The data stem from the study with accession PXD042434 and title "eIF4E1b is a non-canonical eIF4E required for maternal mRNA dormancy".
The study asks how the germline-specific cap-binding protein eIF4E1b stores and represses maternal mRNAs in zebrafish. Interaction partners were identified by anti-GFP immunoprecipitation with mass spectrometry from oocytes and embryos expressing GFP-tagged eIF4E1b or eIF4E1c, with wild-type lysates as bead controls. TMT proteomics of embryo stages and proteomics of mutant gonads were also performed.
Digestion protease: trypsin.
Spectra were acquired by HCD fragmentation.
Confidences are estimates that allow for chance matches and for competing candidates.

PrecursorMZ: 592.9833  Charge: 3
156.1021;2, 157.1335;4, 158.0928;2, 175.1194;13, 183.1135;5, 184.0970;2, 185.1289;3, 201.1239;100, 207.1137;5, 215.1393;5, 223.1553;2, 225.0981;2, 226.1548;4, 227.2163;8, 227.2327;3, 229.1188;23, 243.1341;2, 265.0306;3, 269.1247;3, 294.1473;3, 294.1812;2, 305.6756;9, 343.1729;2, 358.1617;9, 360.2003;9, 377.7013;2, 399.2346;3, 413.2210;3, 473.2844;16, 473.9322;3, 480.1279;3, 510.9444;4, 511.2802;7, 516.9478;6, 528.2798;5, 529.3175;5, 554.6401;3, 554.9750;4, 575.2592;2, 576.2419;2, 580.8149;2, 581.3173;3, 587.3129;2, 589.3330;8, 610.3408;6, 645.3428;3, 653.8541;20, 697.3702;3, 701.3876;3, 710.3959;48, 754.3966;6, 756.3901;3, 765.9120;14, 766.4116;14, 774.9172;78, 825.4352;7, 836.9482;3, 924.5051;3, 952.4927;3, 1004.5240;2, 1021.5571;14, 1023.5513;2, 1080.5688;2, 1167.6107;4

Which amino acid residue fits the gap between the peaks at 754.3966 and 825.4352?
The two peaks differ by 71.0386; this matches alanine (A), residue mass 71.0371.

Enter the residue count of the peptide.
It contains 16 residues.

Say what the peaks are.
y1-NH3: 158.09
y1: 175.12
a2: 201.12
int. LE-CO: 215.14
int. SH: 225.10
b2: 229.12
int. LE: 243.13
y5²⁺: 305.68
y3-NH3: 343.17
b3: 358.16
y3: 360.20
y7²⁺: 377.70
int. IER: 399.23
y8²⁺: 413.22
y4: 473.28
y13³⁺: 473.93
y10²⁺: 511.28
y14³⁺: 516.95
int. EIER: 528.28
y15³⁺: 554.64
y15³⁺ iso1: 554.98
y11-NH3²⁺: 580.81
y11-NH3²⁺ iso1: 581.32
p-NH3³⁺: 587.31
y11²⁺: 589.33
y5: 610.34
y12-NH3²⁺: 645.34
y12²⁺: 653.85
y6: 697.37
y13-H2O²⁺: 701.39
y13²⁺: 710.40
y7: 754.40
b6: 756.39
y14-H2O²⁺: 765.91
y14-H2O²⁺ iso1: 766.41
y14²⁺: 774.92
y8: 825.44
y9: 924.51
y10-NH3: 1004.52
y10: 1021.56
b9: 1023.55
b10: 1080.57
b11: 1167.61

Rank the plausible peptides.
DLEIERPVAGSHINAR [99%]